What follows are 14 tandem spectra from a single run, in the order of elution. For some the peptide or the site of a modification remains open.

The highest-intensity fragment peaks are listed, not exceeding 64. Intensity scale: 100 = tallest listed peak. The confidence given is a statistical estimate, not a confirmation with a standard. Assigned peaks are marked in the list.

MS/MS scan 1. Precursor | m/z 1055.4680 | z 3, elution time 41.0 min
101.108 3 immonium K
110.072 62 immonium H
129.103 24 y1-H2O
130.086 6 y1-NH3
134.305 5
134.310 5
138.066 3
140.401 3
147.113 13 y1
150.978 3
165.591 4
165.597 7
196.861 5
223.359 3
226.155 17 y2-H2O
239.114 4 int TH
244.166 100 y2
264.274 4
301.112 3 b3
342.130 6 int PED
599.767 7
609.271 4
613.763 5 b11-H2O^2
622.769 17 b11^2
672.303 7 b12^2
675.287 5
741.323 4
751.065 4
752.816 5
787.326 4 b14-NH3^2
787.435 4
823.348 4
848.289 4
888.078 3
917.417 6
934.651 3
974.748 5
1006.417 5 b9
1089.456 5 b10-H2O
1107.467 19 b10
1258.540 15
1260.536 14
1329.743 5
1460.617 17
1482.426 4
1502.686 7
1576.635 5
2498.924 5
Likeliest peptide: ENGGDRETFTHVC[Carbamidomethyl]SAPEDIEC[Carbamidomethyl]RAATDPK isolated at M+2
How sure: very likely
Cleavages seen: 7 of 27; Species: Mus musculus; Order not fixed by the main ion series: E1-G3, G4-F9, C13-D26

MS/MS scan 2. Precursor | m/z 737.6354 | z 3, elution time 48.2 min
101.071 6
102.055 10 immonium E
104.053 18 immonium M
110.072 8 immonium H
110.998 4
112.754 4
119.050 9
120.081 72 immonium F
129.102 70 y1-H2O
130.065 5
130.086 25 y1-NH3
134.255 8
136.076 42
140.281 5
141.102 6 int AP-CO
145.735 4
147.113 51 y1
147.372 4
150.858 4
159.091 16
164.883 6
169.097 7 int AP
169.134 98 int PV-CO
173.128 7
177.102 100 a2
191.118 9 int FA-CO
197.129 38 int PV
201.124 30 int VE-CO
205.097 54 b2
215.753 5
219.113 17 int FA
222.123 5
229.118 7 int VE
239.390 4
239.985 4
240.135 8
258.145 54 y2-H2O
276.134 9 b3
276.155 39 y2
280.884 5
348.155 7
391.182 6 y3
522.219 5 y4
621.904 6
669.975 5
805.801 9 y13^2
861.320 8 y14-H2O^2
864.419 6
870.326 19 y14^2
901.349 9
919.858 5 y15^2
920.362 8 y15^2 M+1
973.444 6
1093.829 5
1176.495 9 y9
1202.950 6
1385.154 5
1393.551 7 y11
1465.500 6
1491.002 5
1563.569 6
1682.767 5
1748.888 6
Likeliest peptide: GFAPVEGC[Carbamidomethyl]GC[Carbamidomethyl]PDH[Carbamidomethyl]TFMDEK
How sure: toss-up
Next best: GFAPVEGC[Carbamidomethyl]GC[Carbamidomethyl]PD[Carbamidomethyl]HTFMDEK (long shot)
Same sequence; the site is what is uncertain.

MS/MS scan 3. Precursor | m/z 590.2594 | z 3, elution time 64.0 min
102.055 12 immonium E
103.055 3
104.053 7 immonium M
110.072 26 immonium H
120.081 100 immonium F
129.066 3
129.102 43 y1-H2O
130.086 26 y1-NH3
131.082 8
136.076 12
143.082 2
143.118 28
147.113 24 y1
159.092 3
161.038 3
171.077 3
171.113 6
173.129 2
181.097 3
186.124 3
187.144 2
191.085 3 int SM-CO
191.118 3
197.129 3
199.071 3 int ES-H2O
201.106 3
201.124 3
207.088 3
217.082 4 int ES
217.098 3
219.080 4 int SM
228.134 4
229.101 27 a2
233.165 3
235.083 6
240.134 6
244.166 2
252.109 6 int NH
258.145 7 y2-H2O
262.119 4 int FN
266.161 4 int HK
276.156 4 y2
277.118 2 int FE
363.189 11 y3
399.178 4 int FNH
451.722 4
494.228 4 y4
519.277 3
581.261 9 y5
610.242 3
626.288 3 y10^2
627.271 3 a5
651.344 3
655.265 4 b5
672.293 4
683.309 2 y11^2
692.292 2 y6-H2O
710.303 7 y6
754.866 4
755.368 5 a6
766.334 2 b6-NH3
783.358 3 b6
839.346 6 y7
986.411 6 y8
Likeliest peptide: C[Pyro-carbamidomethyl]LFNHKFEESMSEK
How sure: likely

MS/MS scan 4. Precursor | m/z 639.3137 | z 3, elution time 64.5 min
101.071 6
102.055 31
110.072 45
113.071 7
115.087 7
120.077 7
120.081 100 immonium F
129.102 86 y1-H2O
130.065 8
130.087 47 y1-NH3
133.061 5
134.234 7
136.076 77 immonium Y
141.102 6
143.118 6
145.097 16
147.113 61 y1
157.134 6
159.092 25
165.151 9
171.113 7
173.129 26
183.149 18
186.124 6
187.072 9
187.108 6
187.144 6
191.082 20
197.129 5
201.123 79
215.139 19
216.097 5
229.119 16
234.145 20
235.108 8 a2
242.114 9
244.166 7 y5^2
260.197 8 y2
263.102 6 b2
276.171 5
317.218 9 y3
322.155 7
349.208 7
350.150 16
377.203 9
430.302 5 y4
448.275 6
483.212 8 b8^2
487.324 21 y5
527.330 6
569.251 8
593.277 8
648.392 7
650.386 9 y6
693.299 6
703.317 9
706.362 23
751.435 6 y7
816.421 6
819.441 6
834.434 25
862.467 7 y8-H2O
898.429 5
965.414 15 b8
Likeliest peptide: FDLRASC[Carbamidomethyl]DAQ[Deamidated]TYGIGLK
How sure: likely
Next best: FDLRASC[Carbamidomethyl]DAQTYGIGLK isolated at M+1 (long shot)
Either deamidation, or the instrument picked a heavier isotope.
Species: Mus musculus

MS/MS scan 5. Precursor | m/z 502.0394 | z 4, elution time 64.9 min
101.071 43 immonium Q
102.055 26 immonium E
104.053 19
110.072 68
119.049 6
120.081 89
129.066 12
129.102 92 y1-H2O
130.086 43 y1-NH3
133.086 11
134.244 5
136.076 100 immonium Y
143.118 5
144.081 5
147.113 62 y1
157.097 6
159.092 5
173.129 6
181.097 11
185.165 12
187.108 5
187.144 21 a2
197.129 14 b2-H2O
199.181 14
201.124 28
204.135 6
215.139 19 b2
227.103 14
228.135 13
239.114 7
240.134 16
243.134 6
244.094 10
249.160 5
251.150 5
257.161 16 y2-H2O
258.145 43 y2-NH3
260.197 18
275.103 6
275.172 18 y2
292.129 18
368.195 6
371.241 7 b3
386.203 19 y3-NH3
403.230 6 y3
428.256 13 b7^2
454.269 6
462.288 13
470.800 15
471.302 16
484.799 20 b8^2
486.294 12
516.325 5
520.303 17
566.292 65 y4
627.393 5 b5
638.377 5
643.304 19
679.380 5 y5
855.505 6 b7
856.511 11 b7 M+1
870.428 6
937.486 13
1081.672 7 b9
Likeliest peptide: TLRQKVEILNELYQQK isolated at M+2
How sure: near certain
Cleavages seen: 11 of 15; Species: Mus musculus; Order not fixed by the main ion series: T1-L2, Q4-K5, V6-E7, N10-E11

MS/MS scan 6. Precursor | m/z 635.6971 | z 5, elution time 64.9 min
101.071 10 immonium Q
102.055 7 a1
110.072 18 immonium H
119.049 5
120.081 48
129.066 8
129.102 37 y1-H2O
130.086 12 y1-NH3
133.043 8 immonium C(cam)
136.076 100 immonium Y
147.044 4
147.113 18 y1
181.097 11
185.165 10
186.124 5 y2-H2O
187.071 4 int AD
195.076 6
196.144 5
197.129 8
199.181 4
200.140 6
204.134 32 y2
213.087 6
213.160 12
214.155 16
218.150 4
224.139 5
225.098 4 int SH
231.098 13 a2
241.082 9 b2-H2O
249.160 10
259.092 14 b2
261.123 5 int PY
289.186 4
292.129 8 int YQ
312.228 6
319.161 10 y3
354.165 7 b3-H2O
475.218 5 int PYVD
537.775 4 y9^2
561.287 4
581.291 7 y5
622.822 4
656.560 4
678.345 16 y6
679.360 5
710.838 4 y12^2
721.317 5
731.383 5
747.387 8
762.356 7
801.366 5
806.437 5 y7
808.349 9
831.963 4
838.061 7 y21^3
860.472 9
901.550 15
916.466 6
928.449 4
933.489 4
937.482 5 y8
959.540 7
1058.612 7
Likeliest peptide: EELYQN[Deamidated]LTREQADYC[Carbamidomethyl]VSHMKPYVDGK
How sure: long shot

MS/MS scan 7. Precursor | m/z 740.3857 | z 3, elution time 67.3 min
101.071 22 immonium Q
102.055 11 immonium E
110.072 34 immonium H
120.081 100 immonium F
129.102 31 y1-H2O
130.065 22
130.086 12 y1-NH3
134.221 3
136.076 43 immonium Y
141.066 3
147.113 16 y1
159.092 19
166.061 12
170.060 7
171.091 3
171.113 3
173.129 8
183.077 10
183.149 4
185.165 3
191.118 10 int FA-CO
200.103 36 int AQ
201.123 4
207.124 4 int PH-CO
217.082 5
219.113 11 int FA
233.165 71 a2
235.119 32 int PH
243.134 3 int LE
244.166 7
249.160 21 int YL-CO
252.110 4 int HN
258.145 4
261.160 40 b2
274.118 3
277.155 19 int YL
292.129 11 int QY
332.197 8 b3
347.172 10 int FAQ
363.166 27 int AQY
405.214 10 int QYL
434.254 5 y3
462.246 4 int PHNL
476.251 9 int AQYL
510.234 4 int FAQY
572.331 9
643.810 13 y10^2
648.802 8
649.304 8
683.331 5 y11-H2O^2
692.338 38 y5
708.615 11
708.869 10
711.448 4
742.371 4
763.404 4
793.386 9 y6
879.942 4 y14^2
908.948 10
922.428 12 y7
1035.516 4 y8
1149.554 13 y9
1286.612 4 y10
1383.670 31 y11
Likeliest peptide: IFAQYLVPHNLETEERMK isolated at M+1
How sure: near certain
Cleavages seen: 12 of 17; Species: Mus musculus; Order not fixed by the main ion series: I1-F2, Y5-V7, R16-M17

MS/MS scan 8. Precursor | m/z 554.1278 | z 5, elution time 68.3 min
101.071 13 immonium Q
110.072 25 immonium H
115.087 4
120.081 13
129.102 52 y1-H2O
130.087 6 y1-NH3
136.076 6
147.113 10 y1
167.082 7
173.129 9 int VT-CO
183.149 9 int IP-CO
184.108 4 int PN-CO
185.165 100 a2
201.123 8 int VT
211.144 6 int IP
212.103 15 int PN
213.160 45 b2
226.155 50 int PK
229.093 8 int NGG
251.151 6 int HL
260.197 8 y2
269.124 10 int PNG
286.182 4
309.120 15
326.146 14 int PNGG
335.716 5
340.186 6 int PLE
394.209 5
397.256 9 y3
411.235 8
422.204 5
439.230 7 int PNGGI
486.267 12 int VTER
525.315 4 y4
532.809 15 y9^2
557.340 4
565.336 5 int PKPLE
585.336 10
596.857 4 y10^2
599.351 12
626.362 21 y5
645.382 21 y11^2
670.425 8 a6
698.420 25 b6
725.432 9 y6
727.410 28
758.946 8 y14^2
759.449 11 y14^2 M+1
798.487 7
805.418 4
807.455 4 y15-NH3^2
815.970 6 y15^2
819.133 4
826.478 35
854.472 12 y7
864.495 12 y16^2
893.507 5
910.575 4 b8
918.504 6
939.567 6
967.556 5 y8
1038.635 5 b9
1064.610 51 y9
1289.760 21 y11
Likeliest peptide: VLVTERVIQPNGGIPKPLEVTQHLK isolated at M+1
How sure: near certain
Cleavages seen: 17 of 24; Order not fixed by the main ion series: V1-L2, V3-R6, V7-I8, G12-I14

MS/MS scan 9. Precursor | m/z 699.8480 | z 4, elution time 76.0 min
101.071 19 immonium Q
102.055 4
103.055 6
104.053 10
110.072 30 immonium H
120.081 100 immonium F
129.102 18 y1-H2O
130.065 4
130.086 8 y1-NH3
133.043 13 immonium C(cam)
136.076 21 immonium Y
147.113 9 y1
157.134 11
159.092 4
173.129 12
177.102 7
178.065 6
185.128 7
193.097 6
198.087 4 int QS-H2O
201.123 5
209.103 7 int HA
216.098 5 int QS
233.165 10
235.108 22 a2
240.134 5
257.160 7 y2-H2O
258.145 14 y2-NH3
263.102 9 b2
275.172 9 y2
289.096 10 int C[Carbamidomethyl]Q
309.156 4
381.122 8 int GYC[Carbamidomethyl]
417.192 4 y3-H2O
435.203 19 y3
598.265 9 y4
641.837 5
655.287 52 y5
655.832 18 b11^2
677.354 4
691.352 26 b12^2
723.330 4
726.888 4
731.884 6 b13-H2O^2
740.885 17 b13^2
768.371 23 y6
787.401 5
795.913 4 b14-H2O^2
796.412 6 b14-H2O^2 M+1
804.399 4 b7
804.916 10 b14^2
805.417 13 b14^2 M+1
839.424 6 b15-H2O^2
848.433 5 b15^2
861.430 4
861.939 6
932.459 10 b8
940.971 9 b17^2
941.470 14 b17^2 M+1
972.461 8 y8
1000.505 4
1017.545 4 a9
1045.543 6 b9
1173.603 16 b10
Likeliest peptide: DFLNRSAQLQHAVQSQGFIGYC[Carbamidomethyl]QK isolated at M+1
How sure: near certain
Cleavages seen: 18 of 23; Species: Mus musculus; Order not fixed by the main ion series: D1-F2, L3-A7

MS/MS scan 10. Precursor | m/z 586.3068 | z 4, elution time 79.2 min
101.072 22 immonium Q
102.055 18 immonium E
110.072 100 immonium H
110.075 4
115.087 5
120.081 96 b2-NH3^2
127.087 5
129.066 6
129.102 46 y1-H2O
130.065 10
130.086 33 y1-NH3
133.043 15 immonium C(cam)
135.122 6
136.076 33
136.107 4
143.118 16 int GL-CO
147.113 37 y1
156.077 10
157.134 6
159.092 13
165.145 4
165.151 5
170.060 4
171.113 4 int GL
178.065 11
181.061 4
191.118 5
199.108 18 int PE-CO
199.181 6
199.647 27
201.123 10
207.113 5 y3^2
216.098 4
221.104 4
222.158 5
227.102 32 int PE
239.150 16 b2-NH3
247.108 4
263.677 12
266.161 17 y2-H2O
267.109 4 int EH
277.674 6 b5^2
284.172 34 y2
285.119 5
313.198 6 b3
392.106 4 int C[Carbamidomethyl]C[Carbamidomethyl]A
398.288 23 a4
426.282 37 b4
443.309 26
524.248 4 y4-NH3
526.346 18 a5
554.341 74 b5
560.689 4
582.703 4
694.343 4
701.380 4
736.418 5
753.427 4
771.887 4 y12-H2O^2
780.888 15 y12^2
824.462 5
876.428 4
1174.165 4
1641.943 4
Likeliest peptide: VRGLQPEC[Carbamidomethyl]C[Carbamidomethyl]AVFRLLQEHK isolated at M+2
How sure: very likely
Cleavages seen: 7 of 18; Species: Mus musculus; Order not fixed by the main ion series: V1-G3, P6-E7, C8-Q16

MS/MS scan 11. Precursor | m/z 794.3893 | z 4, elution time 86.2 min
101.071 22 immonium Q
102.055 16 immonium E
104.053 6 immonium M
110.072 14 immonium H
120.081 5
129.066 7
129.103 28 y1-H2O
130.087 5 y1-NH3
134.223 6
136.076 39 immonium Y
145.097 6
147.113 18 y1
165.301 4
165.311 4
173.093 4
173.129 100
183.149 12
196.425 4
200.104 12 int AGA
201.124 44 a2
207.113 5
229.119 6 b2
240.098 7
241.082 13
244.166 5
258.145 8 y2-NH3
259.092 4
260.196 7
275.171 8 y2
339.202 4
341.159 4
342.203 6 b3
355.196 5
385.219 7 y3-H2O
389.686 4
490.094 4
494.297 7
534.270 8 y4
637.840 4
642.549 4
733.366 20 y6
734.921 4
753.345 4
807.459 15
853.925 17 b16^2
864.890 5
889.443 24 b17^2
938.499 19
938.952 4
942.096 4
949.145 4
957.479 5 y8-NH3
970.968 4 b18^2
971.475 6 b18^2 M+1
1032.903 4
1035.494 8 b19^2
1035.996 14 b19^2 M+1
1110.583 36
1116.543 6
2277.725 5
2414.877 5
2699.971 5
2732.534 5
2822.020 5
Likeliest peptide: LDLLHSEQSAAREQAGAYEEQLAQMQQK isolated at M+2
How sure: very likely
Cleavages seen: 10 of 27; Species: Mus musculus; Order not fixed by the main ion series: L1-D2, L4-G16, E20-L22, A23-Q24, M25-Q26

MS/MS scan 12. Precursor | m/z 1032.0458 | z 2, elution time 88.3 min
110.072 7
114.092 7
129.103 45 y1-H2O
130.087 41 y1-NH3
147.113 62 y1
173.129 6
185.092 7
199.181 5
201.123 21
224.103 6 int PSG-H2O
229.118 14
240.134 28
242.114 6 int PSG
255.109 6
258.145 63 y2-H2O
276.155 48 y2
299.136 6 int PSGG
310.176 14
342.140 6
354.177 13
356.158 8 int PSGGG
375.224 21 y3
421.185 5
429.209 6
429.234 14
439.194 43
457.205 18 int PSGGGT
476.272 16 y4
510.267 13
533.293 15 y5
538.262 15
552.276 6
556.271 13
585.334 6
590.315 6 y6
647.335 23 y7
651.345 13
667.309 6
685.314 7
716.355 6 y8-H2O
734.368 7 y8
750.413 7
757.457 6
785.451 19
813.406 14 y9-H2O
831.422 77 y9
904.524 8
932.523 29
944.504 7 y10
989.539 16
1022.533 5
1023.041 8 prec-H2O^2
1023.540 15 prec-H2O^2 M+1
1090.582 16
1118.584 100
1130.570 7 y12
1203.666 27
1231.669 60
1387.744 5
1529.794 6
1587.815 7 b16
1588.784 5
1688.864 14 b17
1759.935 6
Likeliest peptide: [Carbamyl]-VSVTRTVFGELPSGGGTVEK
How sure: very likely
Cleavages seen: 11 of 19; Species: Mus musculus; Order not fixed by the main ion series: V1-F8, G9-E10

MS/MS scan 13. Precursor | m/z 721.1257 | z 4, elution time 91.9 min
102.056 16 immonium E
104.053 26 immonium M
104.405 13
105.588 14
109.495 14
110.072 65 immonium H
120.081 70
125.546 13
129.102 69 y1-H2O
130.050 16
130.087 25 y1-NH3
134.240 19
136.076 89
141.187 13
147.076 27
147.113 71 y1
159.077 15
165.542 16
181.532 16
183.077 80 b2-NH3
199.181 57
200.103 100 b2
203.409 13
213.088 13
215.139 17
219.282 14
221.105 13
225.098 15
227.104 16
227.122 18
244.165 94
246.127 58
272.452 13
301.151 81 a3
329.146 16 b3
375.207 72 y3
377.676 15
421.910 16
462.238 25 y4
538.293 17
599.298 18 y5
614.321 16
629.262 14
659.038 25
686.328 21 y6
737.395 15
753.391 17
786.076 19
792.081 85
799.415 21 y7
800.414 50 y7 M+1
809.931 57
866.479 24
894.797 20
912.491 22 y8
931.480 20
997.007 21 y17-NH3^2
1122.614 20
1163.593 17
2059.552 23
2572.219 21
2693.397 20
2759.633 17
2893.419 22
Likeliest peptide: AQELSDLLRC[Carbamidomethyl]KVDPDQVILSHSPMK isolated at M+2
How sure: very likely
Cleavages seen: 9 of 24; Species: Mus musculus; Order not fixed by the main ion series: A1-Q2, L4-V17, P23-M24

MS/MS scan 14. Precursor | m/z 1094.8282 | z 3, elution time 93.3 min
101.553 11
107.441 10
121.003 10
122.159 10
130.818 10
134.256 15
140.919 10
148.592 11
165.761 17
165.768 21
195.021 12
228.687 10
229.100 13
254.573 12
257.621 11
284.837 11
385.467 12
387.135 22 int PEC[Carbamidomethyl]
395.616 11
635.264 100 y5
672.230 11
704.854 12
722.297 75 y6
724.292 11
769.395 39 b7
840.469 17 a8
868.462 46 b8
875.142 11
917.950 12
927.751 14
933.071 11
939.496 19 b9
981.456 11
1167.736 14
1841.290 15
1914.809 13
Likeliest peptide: NRNSSPLVASSLENMDMNPEC[Carbamidomethyl]LVSPC[Carbamidomethyl]C[Carbamidomethyl]AK isolated at M+2
How sure: toss-up

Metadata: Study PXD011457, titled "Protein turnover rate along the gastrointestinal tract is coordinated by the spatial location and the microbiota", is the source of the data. Species sampled: Mus musculus. The study measures protein turnover and expression of intestinal epithelial cell proteins in mice by in vivo stable isotope labelling over time. Five intestinal segments are compared, and germ-free mice are compared with conventionally raised mice. Sample details: fraction: SAX fraction pH 3. The proteins had been digested by trypsin. Fragmentation was done with HCD.